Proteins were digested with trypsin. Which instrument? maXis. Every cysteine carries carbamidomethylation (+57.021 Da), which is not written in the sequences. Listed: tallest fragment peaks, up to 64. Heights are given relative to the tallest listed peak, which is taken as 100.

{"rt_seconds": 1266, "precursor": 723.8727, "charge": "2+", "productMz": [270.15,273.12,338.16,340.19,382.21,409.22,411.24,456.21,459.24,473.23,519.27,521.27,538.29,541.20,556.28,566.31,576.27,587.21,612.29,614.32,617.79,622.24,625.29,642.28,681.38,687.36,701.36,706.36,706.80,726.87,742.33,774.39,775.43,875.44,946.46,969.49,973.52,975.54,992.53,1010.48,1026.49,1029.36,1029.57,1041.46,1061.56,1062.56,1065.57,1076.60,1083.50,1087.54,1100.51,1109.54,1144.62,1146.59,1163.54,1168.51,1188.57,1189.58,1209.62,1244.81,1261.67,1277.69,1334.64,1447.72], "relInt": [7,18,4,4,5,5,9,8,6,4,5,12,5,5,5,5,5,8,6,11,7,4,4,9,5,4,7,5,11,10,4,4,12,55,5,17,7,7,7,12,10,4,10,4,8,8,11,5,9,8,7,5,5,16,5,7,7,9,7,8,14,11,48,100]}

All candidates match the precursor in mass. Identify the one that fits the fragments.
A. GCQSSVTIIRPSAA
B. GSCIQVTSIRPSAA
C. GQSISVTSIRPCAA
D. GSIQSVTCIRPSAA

C, peptide GQSISVTSIRPCAA. b and y ions that find a matching peak: 1 for A, 2 for B, 8 for C and 6 for D.

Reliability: 99%
Matched peaks:
687.36 y6+
774.39 y7+
875.44 y8+
1061.56 y10+
1261.67 y12+
273.12 b3+
473.23 b5+
1029.57 b10+
456.21 b5-NH3+
1062.56 y10+ isotope